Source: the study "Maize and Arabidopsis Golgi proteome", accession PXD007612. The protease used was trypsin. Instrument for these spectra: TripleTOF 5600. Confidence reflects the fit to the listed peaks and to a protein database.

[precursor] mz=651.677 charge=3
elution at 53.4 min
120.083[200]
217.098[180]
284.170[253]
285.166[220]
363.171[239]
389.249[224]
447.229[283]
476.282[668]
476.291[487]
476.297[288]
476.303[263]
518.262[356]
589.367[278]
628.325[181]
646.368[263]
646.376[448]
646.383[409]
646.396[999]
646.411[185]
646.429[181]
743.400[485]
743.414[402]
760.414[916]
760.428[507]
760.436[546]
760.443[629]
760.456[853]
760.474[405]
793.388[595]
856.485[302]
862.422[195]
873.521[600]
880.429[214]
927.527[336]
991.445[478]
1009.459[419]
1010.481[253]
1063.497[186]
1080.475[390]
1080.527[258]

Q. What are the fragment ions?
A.
y3: 389.249
y4: 476.282
y5: 589.367
y6: 646.383
y7: 760.428
y8: 873.521
b4: 447.229
b5: 518.262
b7: 793.388
b8: 880.429
b9: 1009.459
b10: 1080.475
y7-NH3: 743.400
y8-NH3: 856.485
y9-NH3: 927.527
b6-H2O: 628.325
b8-H2O: 862.422
b9-H2O: 991.445
b10-NH3: 1063.497
int(YAQ): 363.171
Imm-F: 120.083

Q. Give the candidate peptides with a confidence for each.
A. SPVYAQFSEALNGLSTIR
Estimated confidence: 0.99

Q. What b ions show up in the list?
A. b4, b5, b7, b8, b9 and b10.

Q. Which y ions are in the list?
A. y3, y4, y5, y6, y7 and y8.

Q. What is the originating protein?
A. ABC-type xenobiotic transporter (ZEAMMB73_Zm00001d002275, A0A1D6DZ56, Zea mays), residues 1097 to 1114; it is shared, with other genes numbering 2.

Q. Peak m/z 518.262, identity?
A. Identity of m/z 518.262: b5 - the first 5 residues (SPVYA), charge 1+.